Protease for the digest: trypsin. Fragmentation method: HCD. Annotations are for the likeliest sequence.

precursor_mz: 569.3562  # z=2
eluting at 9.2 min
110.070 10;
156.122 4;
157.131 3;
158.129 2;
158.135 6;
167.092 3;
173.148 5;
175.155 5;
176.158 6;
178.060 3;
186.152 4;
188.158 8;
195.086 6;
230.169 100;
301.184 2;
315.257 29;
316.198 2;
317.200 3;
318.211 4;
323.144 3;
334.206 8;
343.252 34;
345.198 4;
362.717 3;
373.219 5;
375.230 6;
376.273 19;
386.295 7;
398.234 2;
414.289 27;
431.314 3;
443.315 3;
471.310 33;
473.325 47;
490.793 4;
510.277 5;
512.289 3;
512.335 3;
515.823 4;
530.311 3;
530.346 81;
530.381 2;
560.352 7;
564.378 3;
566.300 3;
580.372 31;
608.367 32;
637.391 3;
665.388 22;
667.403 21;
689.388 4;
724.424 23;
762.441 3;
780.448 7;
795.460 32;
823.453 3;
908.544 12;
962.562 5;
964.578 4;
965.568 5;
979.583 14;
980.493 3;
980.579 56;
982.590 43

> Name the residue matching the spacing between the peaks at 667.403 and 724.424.
The observed gap, 57.021, agrees with the residue mass of glycine (G), 57.021.

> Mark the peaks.
y1 +K(+229.16) (376.273), y2 +P (473.325), y3 +G (530.346), y4 +H (667.403), y4^2 (334.206), y5 +G (724.424), y5^2 (362.717), y6 +A (795.460), y6^2 (398.234), b1 +(+229.16)-L (343.252), b2 +A (414.289), b3 +G (471.310), b4 +H (608.367), b5 +G (665.388), b6 +P (762.441), y3-18 (512.335), a1 (315.257), a2 (386.295), a3 (443.315), a4 (580.372), a5 (637.391), prec-18^2 (560.352), int. GH-28 (167.092), int. GH (195.086), int. AGHG (323.144), H immonium (110.070), tag ion (230.169)

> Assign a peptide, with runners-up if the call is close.
- (+229.16)-LAGHGPK(+229.16) | 99%